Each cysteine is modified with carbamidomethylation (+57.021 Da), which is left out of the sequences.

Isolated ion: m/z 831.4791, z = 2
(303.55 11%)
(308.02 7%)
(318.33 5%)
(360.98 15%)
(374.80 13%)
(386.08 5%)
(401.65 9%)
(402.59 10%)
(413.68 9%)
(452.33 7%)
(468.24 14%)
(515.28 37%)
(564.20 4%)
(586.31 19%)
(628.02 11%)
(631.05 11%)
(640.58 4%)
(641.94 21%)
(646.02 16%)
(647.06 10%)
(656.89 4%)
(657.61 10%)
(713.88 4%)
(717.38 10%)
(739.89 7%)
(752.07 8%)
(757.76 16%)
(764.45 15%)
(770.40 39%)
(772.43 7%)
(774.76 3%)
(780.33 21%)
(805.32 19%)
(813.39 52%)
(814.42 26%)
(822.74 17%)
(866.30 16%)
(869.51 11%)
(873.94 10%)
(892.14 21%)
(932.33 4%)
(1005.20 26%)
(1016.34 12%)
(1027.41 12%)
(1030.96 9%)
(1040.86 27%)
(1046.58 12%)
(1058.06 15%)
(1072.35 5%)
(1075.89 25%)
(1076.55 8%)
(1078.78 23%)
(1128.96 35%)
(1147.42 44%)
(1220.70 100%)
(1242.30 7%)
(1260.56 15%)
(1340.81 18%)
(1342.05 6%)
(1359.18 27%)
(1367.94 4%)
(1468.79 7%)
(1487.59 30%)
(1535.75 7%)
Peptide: GASILGM(ox)FVLAALVQR [99%]
PTMs: oxidation on M7
Monoisotopic mass: 1660.9334 Da
Precursor mass error: +6.1 ppm
Explained intensity: 38%
Cleavages seen: 9 of 15
Taxon: Trichococcus patagoniensis
Neutral mass: 1660.944 Da
Order not shown by the fragments: G1-L5, G6-M7, V14-Q15
Ion assignments: y4 515.28 | y5 586.31 | b7-18 628.02 | b7 646.02 | y7 770.40 | y8 869.51 | b9 892.14 | b10 1005.20 | y9 1016.34 | b11 1076.55 | b12 1147.42 | y11 1220.70 | b13 1260.56 | b15 1487.59

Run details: Origin (species): Trichococcus patagoniensis. The sample: strain: DSM 18806T; material: cells; treatment: growth at 30 °C; extract: French press lysate, in-gel tryptic digest; fraction: gel slice c. The protease used was trypsin. Data were collected with CID fragmentation on LTQ Orbitrap. Fragment masses are of low resolution, good to about 0.5 m/z.